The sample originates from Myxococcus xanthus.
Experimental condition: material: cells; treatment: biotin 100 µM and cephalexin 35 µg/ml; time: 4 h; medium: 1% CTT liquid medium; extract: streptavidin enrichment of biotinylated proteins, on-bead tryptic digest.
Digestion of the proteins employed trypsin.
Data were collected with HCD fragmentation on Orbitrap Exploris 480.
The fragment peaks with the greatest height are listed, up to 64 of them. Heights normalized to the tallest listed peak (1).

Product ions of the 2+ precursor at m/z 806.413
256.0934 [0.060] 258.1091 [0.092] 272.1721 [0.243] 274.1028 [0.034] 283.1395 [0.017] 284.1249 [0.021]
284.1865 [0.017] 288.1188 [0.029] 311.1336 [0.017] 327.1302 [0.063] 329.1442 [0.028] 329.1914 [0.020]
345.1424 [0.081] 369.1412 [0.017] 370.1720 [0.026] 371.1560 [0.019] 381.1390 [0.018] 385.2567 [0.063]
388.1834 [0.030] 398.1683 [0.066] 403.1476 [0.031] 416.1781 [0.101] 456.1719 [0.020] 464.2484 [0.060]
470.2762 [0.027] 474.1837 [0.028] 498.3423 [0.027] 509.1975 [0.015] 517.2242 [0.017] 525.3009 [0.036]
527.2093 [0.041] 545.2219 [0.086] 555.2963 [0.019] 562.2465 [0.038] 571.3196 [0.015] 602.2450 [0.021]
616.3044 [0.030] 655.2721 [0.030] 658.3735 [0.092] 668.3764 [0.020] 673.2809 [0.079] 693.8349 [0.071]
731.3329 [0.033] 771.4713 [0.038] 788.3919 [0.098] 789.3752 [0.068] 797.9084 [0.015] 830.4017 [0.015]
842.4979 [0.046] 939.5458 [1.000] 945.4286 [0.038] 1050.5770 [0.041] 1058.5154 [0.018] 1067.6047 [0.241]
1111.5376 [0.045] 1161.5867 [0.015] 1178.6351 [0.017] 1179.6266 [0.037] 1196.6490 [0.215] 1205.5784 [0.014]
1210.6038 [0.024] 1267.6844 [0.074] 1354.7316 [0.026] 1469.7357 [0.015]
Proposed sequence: AADSAEQPALC(cam)LIPR, 0.99
Elemental formula: C68H114N20O23S
Calculated monoisotopic mass: 1610.8086 Da
Explained intensity: 76%
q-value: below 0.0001
Measured neutral mass: 1610.811 Da
Stretches of unproven order: A9-L10, P14-R15
Marked peaks: [(272.1721, "y2"), (385.2567, "y3"), (498.3423, "y4"), (658.3735, "y5"), (842.4979, "y7"), (939.5458, "y8"), (470.2762, "y8++"), (1067.6047, "y9"), (1196.6490, "y10"), (1267.6844, "y11"), (1469.7357, "y13"), (258.1091, "b3"), (345.1424, "b4"), (416.1781, "b5"), (545.2219, "b6"), (673.2809, "b7"), (1050.5770, "y9-NH3"), (1178.6351, "y10-H2O"), (1179.6266, "y10-NH3"), (327.1302, "b4-H2O"), (398.1683, "b5-H2O"), (527.2093, "b6-H2O"), (655.2721, "b7-H2O"), (388.1834, "a5"), (517.2242, "a6"), (256.0934, "internal ADS-H2O"), (274.1028, "internal ADS"), (288.1188, "internal SAE"), (311.1336, "internal AEQ-H2O"), (329.1442, "internal AEQ"), (403.1476, "internal DSAE"), (555.2963, "internal PALC(cam)L")]